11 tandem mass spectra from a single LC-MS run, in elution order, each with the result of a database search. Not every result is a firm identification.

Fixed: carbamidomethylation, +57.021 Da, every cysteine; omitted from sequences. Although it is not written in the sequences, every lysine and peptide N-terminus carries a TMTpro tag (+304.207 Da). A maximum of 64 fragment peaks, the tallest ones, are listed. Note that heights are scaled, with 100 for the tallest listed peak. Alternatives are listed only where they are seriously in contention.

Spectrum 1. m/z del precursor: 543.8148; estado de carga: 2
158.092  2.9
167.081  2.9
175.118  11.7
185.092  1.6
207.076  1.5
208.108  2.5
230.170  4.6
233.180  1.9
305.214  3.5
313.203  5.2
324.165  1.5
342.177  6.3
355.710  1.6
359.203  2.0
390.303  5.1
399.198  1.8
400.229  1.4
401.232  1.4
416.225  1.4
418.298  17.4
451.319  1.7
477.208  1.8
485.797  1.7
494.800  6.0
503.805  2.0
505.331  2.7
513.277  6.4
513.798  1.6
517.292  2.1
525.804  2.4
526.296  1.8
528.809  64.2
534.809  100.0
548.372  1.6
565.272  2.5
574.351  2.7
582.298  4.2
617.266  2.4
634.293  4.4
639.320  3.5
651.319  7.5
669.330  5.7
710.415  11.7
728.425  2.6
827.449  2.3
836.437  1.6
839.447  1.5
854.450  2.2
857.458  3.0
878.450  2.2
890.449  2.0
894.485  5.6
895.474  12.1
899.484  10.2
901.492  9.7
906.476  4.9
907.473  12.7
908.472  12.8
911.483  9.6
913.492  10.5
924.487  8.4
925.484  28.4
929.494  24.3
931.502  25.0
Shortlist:
#1 LSS[-18.0106]PGPSR: very likely
Bonds covered: 6 of 7
Taxon: Homo sapiens
Neutral mass: 1085.615 Da
Peaks accounted for:
158.092  y1-NH3
175.118  y1
305.214  cleaved tag
342.177  y3-NH3
359.203  y3
390.303  a1
399.198  y4-NH3
416.225  y4
418.298  b1
505.331  b2
513.277  y5
534.809  precursor-H2O 2+
565.272  y6-NH3
574.351  b3
582.298  y6
651.319  y7-H2O
669.330  y7
710.415  b5-H2O
728.425  b5

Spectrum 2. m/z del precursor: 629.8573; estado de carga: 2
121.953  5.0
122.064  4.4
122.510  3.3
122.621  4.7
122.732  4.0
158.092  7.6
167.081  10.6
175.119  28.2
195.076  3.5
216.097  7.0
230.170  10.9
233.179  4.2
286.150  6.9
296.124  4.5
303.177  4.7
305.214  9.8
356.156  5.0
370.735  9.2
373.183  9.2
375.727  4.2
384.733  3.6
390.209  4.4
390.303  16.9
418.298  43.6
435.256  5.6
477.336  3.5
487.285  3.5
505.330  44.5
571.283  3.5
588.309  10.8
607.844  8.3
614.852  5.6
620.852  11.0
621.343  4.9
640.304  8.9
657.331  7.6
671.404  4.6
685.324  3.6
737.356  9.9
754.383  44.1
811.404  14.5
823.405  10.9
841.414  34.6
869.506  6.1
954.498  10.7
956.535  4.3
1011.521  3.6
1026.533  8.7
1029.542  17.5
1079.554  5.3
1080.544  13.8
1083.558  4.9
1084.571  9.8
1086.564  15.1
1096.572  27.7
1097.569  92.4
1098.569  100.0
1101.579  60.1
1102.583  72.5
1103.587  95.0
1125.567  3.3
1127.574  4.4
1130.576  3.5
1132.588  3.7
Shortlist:
#1 LSPS[-18.0106]PTSQR: very likely
Bonds covered: 7 of 8
Taxon: Homo sapiens
Neutral mass: 1257.700 Da
Peaks accounted for:
158.092  y1-NH3
175.119  y1
286.150  y2-NH3
303.177  y2
305.214  cleaved tag
373.183  y3-NH3
390.209  y3
390.303  a1
418.298  b1
477.336  a2
505.330  b2
571.283  y5-NH3
588.309  y5
620.852  precursor-H2O 2+
621.343  precursor-NH3 2+
640.304  y6-NH3
657.331  y6
671.404  b4
737.356  y7-NH3
754.383  y7
823.405  y8-H2O
841.414  y8
869.506  b6
956.535  b7

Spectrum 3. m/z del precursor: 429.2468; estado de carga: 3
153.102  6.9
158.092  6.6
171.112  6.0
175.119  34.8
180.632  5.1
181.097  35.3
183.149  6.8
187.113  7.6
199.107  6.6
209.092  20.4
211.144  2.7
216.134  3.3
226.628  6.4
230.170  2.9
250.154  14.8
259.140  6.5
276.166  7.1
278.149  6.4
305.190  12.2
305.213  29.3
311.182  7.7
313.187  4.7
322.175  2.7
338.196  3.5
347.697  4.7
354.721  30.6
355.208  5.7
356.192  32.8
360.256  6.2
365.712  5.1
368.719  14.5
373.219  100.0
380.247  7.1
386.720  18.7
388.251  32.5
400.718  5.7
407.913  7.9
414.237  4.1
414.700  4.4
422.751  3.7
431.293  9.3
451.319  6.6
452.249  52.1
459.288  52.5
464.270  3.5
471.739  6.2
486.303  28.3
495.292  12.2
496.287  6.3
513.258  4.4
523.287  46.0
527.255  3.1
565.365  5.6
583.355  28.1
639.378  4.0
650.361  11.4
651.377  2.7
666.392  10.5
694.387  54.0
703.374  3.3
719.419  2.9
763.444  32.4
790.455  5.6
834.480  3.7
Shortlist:
#1 M[+15.9949]APT[-18.0106]PIPTR: very likely
Bonds covered: 8 of 8
Taxon: Homo sapiens
Neutral mass: 1284.719 Da
Peaks accounted for:
153.102  int. PT[-18.0106]-CO
158.092  y1-NH3
171.112  int. PT-CO
175.119  y1
181.097  int. PT[-18.0106]
183.149  int. PI-CO
187.113  y3 2+
199.107  int. PT
211.144  int. PI
259.140  y2-NH3
276.166  y2
278.149  int. PT[-18.0106]P
305.213  cleaved tag
355.208  y3-H2O
356.192  y3-NH3
373.219  y3
407.913  precursor-CH4SO 3+
452.249  b1
459.288  b2-CH4SO
486.303  y4
495.292  a2
523.287  b2
583.355  y5
639.378  b4-CH4SO
666.392  y6
703.374  b4
763.444  y7
834.480  y8

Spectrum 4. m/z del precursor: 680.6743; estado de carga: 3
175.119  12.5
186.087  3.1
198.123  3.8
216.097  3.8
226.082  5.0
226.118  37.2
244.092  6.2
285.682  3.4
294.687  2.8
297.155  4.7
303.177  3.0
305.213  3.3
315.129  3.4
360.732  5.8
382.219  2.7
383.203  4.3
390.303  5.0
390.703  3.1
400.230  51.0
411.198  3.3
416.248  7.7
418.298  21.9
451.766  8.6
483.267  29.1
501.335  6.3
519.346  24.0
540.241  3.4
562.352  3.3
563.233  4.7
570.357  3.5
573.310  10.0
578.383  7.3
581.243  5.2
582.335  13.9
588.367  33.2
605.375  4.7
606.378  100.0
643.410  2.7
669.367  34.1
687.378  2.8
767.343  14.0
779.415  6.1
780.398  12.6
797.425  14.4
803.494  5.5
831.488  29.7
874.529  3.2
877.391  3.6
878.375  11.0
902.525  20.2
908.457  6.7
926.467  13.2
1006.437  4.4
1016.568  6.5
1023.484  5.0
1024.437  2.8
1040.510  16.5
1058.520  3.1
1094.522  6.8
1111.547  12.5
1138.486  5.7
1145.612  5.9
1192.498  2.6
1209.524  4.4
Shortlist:
#1 ITSPQANEQSVT[+79.9663]PQR: near certain
Bonds covered: 12 of 14
Taxon: Homo sapiens
Neutral mass: 2039.001 Da
Peaks accounted for:
175.119  y1
186.087  int. AN
198.123  int. PQ-CO
216.097  int. QS
226.082  int. NE-H2O
226.118  int. PQ
244.092  int. NE
297.155  int. PQA
303.177  y2
305.213  cleaved tag
315.129  int. ANE
382.219  y3-H2O
383.203  y3-NH3
390.303  a1
400.230  y3
411.198  int. PQAN
418.298  b1
483.267  y4-H3PO4
501.335  b2-H2O
519.346  b2
540.241  int. PQANE
563.233  y4-H2O
578.383  a3
581.243  y4
582.335  y5-H3PO4
588.367  b3-H2O
606.378  b3
669.367  y6-H3PO4
767.343  y6
797.425  y7-H3PO4
803.494  a5
831.488  b5
874.529  a6
877.391  y7-H2O
878.375  y7-NH3
902.525  b6
926.467  y8-H3PO4
1006.437  y8-H2O
1016.568  b7
1024.437  y8
1040.510  y9-H3PO4
1111.547  y10-H3PO4
1138.486  y9
1145.612  b8
1192.498  y10-NH3
1209.524  y10

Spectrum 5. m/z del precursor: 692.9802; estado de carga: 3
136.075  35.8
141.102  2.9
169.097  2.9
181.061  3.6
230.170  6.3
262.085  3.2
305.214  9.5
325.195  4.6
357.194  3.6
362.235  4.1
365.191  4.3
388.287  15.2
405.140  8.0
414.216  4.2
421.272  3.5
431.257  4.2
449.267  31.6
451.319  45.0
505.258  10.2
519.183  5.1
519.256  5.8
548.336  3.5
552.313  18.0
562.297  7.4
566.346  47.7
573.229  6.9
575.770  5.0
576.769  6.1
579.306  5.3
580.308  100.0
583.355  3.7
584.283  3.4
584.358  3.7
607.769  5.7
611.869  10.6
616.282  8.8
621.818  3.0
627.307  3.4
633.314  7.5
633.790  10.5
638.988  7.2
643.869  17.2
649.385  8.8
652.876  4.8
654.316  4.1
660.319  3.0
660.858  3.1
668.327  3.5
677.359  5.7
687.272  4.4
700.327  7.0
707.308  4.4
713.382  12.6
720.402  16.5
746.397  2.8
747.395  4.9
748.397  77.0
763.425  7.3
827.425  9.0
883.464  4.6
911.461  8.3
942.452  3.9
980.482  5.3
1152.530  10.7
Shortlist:
#1 GSMPAYS[+79.9663]GN[+0.9840]NM[+15.9949]DK: very likely
Bonds covered: 11 of 12
Taxon: Homo sapiens
Neutral mass: 2075.919 Da
Peaks accounted for:
136.075  imm. Y
141.102  int. PA-CO
169.097  int. PA
262.085  int. NM[+15.9949]
305.214  cleaved tag
325.195  y3-CH4SO 2+
357.194  y3 2+
362.235  b1
414.216  y4 2+
421.272  a2
431.257  b2-H2O
449.267  b2
451.319  y1
548.336  y2-H2O
552.313  a3
562.297  b3-H2O
566.346  y2
580.308  b3
616.282  y8-H3PO4 2+
649.385  y3-CH4SO
660.319  precursor-H3PO4 3+
677.359  b4
700.327  y10-H3PO4 2+
713.382  y3
720.402  a5
748.397  b5
763.425  y4-CH4SO
827.425  y4
883.464  a6
911.461  b6
942.452  y5
980.482  b7-H3PO4
1152.530  b9-H3PO4

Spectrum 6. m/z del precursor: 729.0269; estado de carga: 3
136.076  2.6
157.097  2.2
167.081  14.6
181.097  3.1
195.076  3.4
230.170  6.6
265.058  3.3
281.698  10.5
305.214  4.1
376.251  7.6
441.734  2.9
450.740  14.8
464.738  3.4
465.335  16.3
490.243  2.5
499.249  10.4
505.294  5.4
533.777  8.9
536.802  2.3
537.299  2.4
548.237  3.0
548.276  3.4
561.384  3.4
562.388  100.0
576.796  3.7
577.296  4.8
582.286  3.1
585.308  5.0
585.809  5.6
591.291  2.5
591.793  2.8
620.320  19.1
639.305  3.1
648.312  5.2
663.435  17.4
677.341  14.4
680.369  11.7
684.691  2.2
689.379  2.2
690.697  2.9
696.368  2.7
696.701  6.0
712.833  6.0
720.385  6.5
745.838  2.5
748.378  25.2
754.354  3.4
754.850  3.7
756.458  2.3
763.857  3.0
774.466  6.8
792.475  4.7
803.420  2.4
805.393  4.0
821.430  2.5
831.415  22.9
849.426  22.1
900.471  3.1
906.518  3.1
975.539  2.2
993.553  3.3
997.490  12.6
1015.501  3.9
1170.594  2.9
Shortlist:
#1 GEEGPGPELHSGCLDGLR picked at isotope +1: toss-up
Neutral mass: 2184.059 Da (M+1 peak)
Peaks accounted for:
305.214  cleaved tag
620.320  b3
677.341  b4
803.420  a6
831.415  b6
1170.594  b9

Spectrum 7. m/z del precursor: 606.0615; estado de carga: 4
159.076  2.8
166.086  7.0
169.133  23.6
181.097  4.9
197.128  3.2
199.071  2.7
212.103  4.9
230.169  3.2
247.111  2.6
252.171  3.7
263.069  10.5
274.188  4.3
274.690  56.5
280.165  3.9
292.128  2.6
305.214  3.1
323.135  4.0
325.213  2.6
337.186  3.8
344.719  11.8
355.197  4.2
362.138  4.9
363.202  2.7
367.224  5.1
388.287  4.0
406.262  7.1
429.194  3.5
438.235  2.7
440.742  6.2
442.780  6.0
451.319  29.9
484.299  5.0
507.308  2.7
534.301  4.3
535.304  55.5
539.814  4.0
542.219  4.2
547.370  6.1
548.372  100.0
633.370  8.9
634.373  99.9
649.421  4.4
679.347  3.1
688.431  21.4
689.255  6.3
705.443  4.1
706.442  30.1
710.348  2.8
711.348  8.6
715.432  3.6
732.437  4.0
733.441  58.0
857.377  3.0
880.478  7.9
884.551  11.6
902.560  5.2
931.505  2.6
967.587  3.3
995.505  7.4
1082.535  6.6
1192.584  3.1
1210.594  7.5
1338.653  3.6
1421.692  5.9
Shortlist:
#1 TEVVM[+15.9949]N[+0.9840]S[+79.9663]QQTPVGTPK: very likely
Bonds covered: 11 of 15
Taxon: Homo sapiens
Neutral mass: 2420.217 Da
Peaks accounted for:
159.076  int. GT
169.133  int. PV-CO
197.128  int. PV
247.111  int. VM[+15.9949]
263.069  int. M[+15.9949]N[+0.9840]
274.690  y2 2+
305.214  cleaved tag
325.213  y3 2+
344.719  y4-H2O 2+
355.197  int. TPVG
362.138  int. VM[+15.9949]N[+0.9840]
406.262  b1
442.780  y6-H2O 2+
451.319  y1
507.308  a2
535.304  b2
548.372  y2
634.373  b3
649.421  y3
688.431  y4-H2O
705.443  a4
706.442  y4
715.432  b4-H2O
733.441  b4
880.478  b5
884.551  y6-H2O
902.560  y6
931.505  b6-CH4SO
995.505  b6
1192.584  b8-H3PO4
1421.692  b10-H3PO4

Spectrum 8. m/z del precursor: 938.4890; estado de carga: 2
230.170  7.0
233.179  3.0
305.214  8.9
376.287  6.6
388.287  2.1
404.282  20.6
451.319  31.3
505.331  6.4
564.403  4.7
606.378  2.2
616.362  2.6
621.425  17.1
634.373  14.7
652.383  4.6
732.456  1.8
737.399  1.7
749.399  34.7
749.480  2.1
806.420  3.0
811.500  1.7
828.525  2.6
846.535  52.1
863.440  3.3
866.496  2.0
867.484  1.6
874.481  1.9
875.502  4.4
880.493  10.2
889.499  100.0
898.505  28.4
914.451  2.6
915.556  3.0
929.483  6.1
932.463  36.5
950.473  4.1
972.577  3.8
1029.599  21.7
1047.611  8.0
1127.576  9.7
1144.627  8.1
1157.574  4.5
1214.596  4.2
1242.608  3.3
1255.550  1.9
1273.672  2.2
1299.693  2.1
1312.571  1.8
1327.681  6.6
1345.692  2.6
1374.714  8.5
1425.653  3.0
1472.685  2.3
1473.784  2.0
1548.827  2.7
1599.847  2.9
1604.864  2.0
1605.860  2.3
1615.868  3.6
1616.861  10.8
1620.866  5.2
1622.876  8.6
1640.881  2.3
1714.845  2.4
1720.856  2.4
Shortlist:
#1 VT[+79.9663]EN[+0.9840]GGSPQGIK: very likely
Bonds covered: 7 of 11
Taxon: Homo sapiens
Neutral mass: 1874.963 Da
Peaks accounted for:
305.214  cleaved tag
376.287  a1
404.282  b1
451.319  y1
564.403  y2
616.362  b3-H3PO4
621.425  y3
732.456  y4-NH3
749.480  y4
846.535  y5
889.499  precursor-H3PO4 2+
915.556  y6-H2O
929.483  precursor-H2O 2+
932.463  b7-H3PO4
972.577  y7-H2O
1029.599  y8-H2O
1047.611  y8
1144.627  y9-H2O
1157.574  b9-H3PO4
1214.596  b10-H3PO4
1255.550  b9
1273.672  y10-H2O
1312.571  b10
1327.681  b11-H3PO4
1374.714  y11-H3PO4
1425.653  b11
1472.685  y11

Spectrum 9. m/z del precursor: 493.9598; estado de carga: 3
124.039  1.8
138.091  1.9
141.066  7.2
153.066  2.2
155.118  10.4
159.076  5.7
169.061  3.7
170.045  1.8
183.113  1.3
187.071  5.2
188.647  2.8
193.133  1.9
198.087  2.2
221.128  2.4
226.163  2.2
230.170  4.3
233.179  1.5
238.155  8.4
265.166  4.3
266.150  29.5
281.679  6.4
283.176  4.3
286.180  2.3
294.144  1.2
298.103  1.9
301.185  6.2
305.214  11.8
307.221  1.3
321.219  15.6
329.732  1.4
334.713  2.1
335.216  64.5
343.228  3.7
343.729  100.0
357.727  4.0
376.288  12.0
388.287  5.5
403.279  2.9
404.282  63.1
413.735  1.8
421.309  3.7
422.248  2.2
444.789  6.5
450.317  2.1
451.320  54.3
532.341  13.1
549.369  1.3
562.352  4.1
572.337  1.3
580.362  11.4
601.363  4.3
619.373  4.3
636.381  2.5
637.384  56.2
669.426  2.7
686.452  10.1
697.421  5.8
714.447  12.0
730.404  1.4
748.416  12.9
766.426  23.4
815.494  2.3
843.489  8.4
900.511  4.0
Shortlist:
#1 VQS[-18.0106]LEGEK: very likely
Bonds covered: 7 of 7
Taxon: Homo sapiens
Neutral mass: 1478.858 Da
Peaks accounted for:
155.118  int. S[-18.0106]L-CO
159.076  int. EG-CO
169.061  int. EG-H2O
183.113  int. S[-18.0106]L
187.071  int. EG
198.087  int. QS[-18.0106]
226.163  y1 2+
281.679  y2-H2O 2+
305.214  cleaved tag
376.288  a1
404.282  b1
451.320  y1
532.341  b2
562.352  y2-H2O
580.362  y2
601.363  b3
619.373  y3-H2O
637.384  y3
686.452  a4
697.421  b4-NH3
714.447  b4
748.416  y4-H2O
766.426  y4
815.494  a5
843.489  b5
900.511  b6

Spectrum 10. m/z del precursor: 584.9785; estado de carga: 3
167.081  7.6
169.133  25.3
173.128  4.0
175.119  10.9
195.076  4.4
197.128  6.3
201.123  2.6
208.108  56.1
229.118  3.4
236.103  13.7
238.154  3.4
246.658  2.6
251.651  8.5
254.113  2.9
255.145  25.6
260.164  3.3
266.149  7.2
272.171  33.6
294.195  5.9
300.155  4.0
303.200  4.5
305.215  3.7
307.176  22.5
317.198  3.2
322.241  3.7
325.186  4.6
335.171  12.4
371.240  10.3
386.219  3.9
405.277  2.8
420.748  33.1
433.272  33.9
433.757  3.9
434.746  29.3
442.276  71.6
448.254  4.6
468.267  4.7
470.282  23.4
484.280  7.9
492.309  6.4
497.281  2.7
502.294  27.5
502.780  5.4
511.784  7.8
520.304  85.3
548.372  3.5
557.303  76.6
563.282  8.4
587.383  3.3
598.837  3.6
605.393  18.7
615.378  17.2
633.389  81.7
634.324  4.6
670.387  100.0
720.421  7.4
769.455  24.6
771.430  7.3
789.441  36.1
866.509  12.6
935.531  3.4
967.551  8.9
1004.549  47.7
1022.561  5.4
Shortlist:
#1 QSISS[+79.9663]PVLDAVPR: near certain
Bonds covered: 12 of 12
Taxon: Homo sapiens
Neutral mass: 1751.914 Da
Peaks accounted for:
169.133  int. PV-CO
173.128  int. SI-CO
175.119  y1
197.128  int. PV
201.123  int. SI
229.118  int. LD
255.145  y2-NH3
272.171  y2
300.155  int. LDA
305.215  cleaved tag
371.240  y3
405.277  a1
433.272  b1
433.757  y8 2+
442.276  y4
468.267  y9-H3PO4 2+
492.309  a2
502.294  b2-H2O
511.784  y10-H3PO4 2+
520.304  b2
557.303  y5
605.393  a3
615.378  b3-H2O
633.389  b3
670.387  y6
720.421  b4
769.455  y7
789.441  b5-H3PO4
866.509  y8
935.531  y9-H3PO4
1022.561  y10-H3PO4

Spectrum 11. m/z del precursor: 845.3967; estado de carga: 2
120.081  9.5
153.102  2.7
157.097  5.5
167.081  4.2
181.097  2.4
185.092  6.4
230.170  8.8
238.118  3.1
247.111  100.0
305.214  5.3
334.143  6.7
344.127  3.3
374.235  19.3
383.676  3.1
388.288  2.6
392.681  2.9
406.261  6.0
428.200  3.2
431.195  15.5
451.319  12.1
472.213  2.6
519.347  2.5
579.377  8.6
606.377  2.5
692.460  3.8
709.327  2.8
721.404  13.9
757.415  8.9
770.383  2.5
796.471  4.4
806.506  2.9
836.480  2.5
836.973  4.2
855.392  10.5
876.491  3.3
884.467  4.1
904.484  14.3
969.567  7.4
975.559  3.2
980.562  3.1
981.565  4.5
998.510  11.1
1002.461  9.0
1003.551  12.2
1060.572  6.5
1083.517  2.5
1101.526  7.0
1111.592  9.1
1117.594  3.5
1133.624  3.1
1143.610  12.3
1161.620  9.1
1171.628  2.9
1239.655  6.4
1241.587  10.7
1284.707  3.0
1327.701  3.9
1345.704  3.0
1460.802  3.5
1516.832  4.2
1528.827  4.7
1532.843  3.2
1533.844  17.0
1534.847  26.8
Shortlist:
#1 S[+79.9663]PGTGAFVGTPSPM: near certain
Bonds covered: 7 of 13
Taxon: Homo sapiens
Neutral mass: 1688.779 Da
Peaks accounted for:
120.081  imm. F
157.097  int. VG
167.081  int. PS-H2O
185.092  int. PS
247.111  y2
305.214  cleaved tag
334.143  y3
431.195  y4
472.213  b1
709.327  b4-H2O
757.415  b6-H3PO4
855.392  b6
904.484  b7-H3PO4
1002.461  b7
1003.551  b8-H3PO4
1060.572  b9-H3PO4
1083.517  b8-H2O
1101.526  b8
1161.620  b10-H3PO4
1241.587  b10-H2O
1345.704  b12-H3PO4

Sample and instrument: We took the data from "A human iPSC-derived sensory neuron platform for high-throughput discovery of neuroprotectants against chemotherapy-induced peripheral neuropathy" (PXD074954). This sample is of Homo sapiens origin. The sample: run type: fraction series; extract: Fe-NTA phosphopeptide enrichment; fraction: 4. Enzyme used for proteolysis: trypsin. The instrument in this experiment was Orbitrap Ascend; ions were fragmented by HCD.